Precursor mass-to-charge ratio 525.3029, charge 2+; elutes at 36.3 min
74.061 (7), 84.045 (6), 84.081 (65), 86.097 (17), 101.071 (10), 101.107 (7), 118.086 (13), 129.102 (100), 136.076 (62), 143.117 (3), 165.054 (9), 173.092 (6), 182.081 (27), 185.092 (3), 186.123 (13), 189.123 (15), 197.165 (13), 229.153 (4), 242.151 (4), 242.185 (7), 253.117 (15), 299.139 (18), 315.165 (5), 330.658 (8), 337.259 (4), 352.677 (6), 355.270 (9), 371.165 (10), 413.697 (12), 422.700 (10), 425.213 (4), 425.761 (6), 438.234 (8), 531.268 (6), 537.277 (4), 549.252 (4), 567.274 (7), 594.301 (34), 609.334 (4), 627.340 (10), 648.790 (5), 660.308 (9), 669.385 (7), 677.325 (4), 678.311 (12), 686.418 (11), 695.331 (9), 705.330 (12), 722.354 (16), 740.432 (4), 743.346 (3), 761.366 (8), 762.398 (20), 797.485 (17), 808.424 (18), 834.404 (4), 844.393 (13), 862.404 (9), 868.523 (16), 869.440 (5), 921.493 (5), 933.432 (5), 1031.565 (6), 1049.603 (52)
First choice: KLIQEGKAY
Confidence: very strong, 99%
Modified residues: none; Formula: C48H80N12O14; Theoretical neutral mass: 1048.5917 Da; Bond coverage: 8 of 8; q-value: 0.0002
Assigned peaks: 84.081 is immonium K-NH3, 136.076 is immonium Y, 182.081 is y1, 808.424 is y7, 86.097 is immonium L/I, 797.485 is b7, 868.523 is b8, 253.117 is y2, 678.311 is y6-NH3, 101.071 is immonium Q, 695.331 is y6, 355.270 is b3, 438.234 is y4, 242.185 is b2, 567.274 is y5, 669.385 is b6, 101.107 is a1, 425.761 is b8-H2O 2+, 84.045 is immonium E-H2O, 921.493 is y8, 315.165 is int(EGK), 677.325 is y6-H2O, 337.259 is b3-H2O

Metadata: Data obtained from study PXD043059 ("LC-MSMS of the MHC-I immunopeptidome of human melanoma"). Biological source: Homo sapiens. Experimental condition: extract: MHC class I immunoprecipitated peptides. These peptides were analyzed without prior protease digestion. MS instrument: orbitrap.